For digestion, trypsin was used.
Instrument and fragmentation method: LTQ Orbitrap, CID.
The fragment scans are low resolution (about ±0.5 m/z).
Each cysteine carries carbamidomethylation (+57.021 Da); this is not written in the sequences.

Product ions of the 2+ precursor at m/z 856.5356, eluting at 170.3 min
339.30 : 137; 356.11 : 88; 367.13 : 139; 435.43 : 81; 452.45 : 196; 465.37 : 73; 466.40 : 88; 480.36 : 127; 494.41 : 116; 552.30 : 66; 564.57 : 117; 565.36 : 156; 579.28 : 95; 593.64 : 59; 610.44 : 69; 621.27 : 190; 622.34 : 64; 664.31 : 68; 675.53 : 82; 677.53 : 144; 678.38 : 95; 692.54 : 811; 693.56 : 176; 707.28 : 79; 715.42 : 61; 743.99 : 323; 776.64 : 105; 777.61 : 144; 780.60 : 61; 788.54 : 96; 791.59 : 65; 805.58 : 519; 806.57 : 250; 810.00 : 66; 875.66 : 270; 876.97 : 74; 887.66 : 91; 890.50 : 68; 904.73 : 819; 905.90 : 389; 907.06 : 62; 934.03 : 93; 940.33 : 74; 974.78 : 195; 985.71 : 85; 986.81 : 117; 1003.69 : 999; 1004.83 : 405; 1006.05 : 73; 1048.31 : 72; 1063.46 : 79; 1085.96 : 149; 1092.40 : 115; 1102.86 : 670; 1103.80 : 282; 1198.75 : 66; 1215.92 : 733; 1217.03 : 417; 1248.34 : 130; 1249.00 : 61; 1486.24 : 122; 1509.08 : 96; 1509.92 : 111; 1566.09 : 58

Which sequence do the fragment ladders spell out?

The 2+ precursor ion, m/z 856.5356, has neutral mass 1711.057 Da.

y ions read from the C-terminal end; the starting point is water plus a proton (19.018):
y ion 465.37: +446.35 = a stretch of undetermined residues
y ion 621.27: +155.90 = R
y ion 692.54: +71.27 = A
y ion 805.58: +113.04 = L/I
y ion 904.73: +99.15 = V
y ion 1003.69: +98.96 = V
y ion 1102.86: +99.17 = V
y ion 1215.92: +113.06 = L/I
y ion 1486.24: +270.32 = possibly N + R
Spacing between the final y ion and MH+: 225.82 = possibly E + P, or L/I + L/I

b series, reading in from the N-terminus, initial value a proton (1.007):
b ion 610.44: +609.43 = a stretch of undetermined residues
b ion 1509.08: +898.64 = a stretch of undetermined residues
b ion 1566.09: +57.01 = G
From the last b ion to the whole peptide (MH+, less water): 127.96 = K/Q

Across the two ladders, b 1509.08 to the complement of y 465.37: 261.38 = possibly C(+57.02) + T, or F + N, or M(+15.99) + N

These steps get as far as [225.82 Da][270.32 Da]LVVVLAR[261.38 Da]G(K/Q), leaving the gaps open. L = Leu or Ile.

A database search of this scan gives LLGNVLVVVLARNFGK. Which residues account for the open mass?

The gap of 225.82 is LL, calculated 226.168.
The gap of 270.32 is GNV, calculated 270.133.
The gap of 261.38 is NF, calculated 261.111.
Total: 1711.051 Da calculated, 1711.057 Da from the precursor.

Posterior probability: 0.99
What each peak is: y4 465.37 | b5-NH3 480.36 | y10^2 552.30 | b6-NH3 593.64 | b6 610.44 | y5 621.27 | y5 13C 622.34 | y6-NH3 675.53 | y6 692.54 | y6 13C 693.56 | y13^2 715.42 | a8 780.60 | y7-NH3 788.54 | b8-NH3 791.59 | y7 805.58 | y7 13C 806.57 | y8-NH3 887.66 | y8 904.73 | y8 13C 905.90 | y9-NH3 986.81 | y9 1003.69 | y9 13C 1004.83 | y10 1102.86 | y10 13C 1103.80 | y11-NH3 1198.75 | y11 1215.92 | y11 13C 1217.03 | y14 1486.24 | b14 1509.08 | b14 13C 1509.92 | b15 1566.09